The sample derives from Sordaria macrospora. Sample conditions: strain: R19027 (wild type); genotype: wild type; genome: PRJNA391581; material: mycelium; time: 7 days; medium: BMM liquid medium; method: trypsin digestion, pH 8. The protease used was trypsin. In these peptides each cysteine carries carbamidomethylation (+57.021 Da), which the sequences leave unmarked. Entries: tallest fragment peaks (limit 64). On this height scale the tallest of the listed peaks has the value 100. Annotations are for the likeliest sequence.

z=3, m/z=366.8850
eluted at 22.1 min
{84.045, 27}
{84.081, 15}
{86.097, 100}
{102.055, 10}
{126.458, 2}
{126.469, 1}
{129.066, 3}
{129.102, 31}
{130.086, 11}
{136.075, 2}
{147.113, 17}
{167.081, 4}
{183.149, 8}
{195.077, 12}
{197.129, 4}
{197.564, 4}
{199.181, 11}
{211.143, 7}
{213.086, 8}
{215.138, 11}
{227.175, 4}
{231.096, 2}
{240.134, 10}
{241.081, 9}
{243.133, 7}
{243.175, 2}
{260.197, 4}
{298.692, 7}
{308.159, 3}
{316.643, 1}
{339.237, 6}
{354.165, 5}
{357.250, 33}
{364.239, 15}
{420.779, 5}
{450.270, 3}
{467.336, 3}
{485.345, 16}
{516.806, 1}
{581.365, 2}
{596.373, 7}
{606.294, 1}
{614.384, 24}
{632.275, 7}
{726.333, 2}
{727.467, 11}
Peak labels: {"84.045": "imm(E-18)", "84.081": "imm(K-17)", "86.097": "imm(L/I)", "102.055": "a1", "129.102": "y1-18", "130.086": "y1-17", "147.113": "y1", "183.149": "PI-28 internal", "199.181": "LL-28 internal", "211.143": "PI internal", "215.138": "EL-28 internal", "227.175": "LL internal", "231.096": "a2", "241.081": "b2-18", "243.133": "EL internal", "243.175": "y4^2", "260.197": "y2", "298.692": "y5-18^2", "339.237": "y3-18", "354.165": "b3-18", "357.250": "y3", "364.239": "y6^2", "420.779": "y7^2", "467.336": "y4-18", "485.345": "y4", "596.373": "y5-18", "614.384": "y5", "727.467": "y6"}
Candidate: EELLEKPIK
Match confidence: near certain, 99%
Modified residues: none
Share of listed intensity explained: 85%
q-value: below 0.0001